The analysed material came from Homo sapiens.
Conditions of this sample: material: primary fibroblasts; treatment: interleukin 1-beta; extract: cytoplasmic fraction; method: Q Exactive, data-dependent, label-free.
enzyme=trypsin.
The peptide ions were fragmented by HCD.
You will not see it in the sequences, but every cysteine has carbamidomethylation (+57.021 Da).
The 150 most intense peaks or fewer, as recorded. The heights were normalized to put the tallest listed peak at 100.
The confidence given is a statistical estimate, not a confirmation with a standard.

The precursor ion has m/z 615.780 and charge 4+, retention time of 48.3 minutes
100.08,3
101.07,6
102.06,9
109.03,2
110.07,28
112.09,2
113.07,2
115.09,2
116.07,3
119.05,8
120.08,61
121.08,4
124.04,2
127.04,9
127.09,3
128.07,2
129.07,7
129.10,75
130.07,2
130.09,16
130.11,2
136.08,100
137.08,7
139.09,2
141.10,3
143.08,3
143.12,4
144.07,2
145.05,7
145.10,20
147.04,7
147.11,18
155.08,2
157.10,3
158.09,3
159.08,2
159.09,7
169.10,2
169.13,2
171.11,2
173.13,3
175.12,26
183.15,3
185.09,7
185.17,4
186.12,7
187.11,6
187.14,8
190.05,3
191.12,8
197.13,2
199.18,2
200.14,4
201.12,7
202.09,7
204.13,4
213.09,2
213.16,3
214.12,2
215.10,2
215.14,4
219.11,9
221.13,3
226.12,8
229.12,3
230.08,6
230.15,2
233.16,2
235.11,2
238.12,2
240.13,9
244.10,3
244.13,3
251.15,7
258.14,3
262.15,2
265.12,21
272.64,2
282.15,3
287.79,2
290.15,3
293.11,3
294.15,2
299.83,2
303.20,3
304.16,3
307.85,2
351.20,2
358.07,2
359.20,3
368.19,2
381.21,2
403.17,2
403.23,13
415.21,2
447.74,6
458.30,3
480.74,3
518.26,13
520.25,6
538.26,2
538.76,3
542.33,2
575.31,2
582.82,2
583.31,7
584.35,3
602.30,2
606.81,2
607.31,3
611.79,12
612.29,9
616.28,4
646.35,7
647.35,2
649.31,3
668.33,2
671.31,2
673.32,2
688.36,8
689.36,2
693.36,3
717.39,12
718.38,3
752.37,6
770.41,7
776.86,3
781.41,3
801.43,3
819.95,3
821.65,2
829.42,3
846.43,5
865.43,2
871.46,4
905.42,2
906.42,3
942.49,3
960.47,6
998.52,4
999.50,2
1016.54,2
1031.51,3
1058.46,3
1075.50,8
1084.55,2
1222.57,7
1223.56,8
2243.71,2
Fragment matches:
imm. Y	136.08
imm. F	120.08
y1	175.12
a2	265.12
y4	518.26
y3	403.23
y6	717.39
y10^2	611.79
y10^2 iso1	612.29
imm. E	102.06
y10 iso1	1223.56
y9	1075.50
y10	1222.57
imm. Y iso1	137.08
y5	646.35
y8	960.47
y7	846.43
imm. F iso1	121.08
y6^2	359.20
b2	293.11
y1-17	158.09
y9^2 iso1	538.76
y8^2	480.74
y9-17	1058.46
y2	304.16
y9^2	538.26
y11^2	668.33
y5 iso1	647.35
y16^2	905.42
imm. R-17	112.09
Top candidate: YEDNKGSNDTIFDNEAKDVER isolated at M+1, fairly confident
Modified residues: none; Monoisotopic mass: 2458.0884 Da; Explained intensity: 39%; Bond coverage: 13 of 20; Protein: Cytoplasmic phosphatidylinositol transfer protein 1 (PITPNC1, Q9UKF7); Taxon: Homo sapiens; Precursor neutral mass: 2459.091 Da (M+1 peak)